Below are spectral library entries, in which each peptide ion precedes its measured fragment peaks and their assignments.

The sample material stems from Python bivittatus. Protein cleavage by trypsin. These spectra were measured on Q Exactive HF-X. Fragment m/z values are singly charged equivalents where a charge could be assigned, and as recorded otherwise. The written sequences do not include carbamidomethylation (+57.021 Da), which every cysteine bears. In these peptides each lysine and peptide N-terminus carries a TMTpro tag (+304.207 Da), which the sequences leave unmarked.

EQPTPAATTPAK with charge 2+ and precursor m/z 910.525
- [169.097,1] (PA internal)
- [173.149,1]
- [179.170,1]
- [230.170,11]
- [232.177,3]
- [233.180,6]
- [240.134,2] (PAA internal)
- [305.214,8] (tag ion)
- [323.171,2]
- [341.181,1] (TPAA internal)
- [367.197,1] (PTPA internal)
- [388.287,2]
- [406.208,1]
- [406.262,4] (a1)
- [424.218,2] (QPTP internal)
- [434.257,35] (b1)
- [438.234,1] (PTPAA internal)
- [442.229,1] (PAATT internal)
- [451.285,3]
- [451.320,20] (y1)
- [458.272,2]
- [464.290,1]
- [478.229,2]
- [521.270,1]
- [522.357,2] (y2)
- [534.320,9] (a2)
- [561.312,1]
- [562.316,49] (b2)
- [618.408,2]
- [619.410,71] (y3)
- [622.320,1]
- [659.368,4] (b3)
- [716.388,4]
- [720.457,16] (y4)
- [732.420,6] (a4)
- [742.405,3] (b4-H2O)
- [760.416,31] (b4)
- [821.505,12] (y5)
- [892.543,10] (y6)
- [900.507,3] (a6)
- [905.512,2]
- [928.505,10] (b6)
- [963.579,2] (y7)
- [971.547,2] (a7)
- [999.543,10] (b7)
- [1042.620,3] (y8-H2O)
- [1056.561,2]
- [1060.632,37] (y8)
- [1072.596,1] (a8)
- [1082.579,3] (b8-H2O)
- [1097.594,1]
- [1100.594,11] (b8)
- [1139.601,2]
- [1157.610,3]
- [1161.682,3] (y9)
- [1165.614,1]
- [1173.643,2] (a9)
- [1183.627,6] (b9-H2O)
- [1201.638,12] (b9)
- [1214.717,1]
- [1240.722,2] (y10-H2O)
- [1258.732,22] (y10)
- [1368.779,5] (y11-H2O)
- [1369.746,6]
- [1386.788,2] (y11)
- [1515.833,3]
- [1587.865,2]
- [1590.876,3]
- [1595.003,3]
- [1598.017,1]
- [1614.881,1]
- [1616.876,1]
- [1619.892,1]
- [1641.887,5]
- [1645.900,4]
- [1658.900,27]
- [1663.918,44]
- [1755.138,7]
- [1776.014,5]
- [1802.022,11]
- [1820.039,100] (p)
Certainty: confident

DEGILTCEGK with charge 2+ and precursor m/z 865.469
- [173.150,1]
- [230.170,11]
- [232.177,1]
- [233.180,3]
- [305.214,5] (tag ion)
- [322.241,1]
- [388.288,2]
- [420.241,16] (b1)
- [451.320,5] (y1)
- [508.341,14] (y2)
- [521.289,2] (a2)
- [549.284,7] (b2)
- [606.306,10] (b3)
- [637.384,6] (y3)
- [691.395,9] (a4)
- [719.389,18] (b4)
- [742.341,2]
- [797.415,11] (y4)
- [804.479,2] (a5)
- [832.474,16] (b5)
- [856.468,3] (p-H2O²⁺)
- [898.462,16] (y5)
- [915.510,3] (b6-H2O)
- [933.521,6] (b6)
- [1011.547,14] (y6)
- [1026.531,2]
- [1065.555,1] (a7)
- [1075.539,1] (b7-H2O)
- [1093.552,3] (b7)
- [1124.631,2] (y7)
- [1154.572,2]
- [1181.652,7] (y8)
- [1194.600,1] (a8)
- [1222.594,7] (b8)
- [1279.618,3] (b9)
- [1292.683,2] (y9-H2O)
- [1297.628,1]
- [1310.695,7] (y9)
- [1344.642,1]
- [1425.722,4]
- [1497.754,2]
- [1500.765,5]
- [1551.774,3]
- [1555.790,9]
- [1568.790,23]
- [1573.806,64]
- [1600.800,2]
- [1729.928,100] (p)
Certainty: confident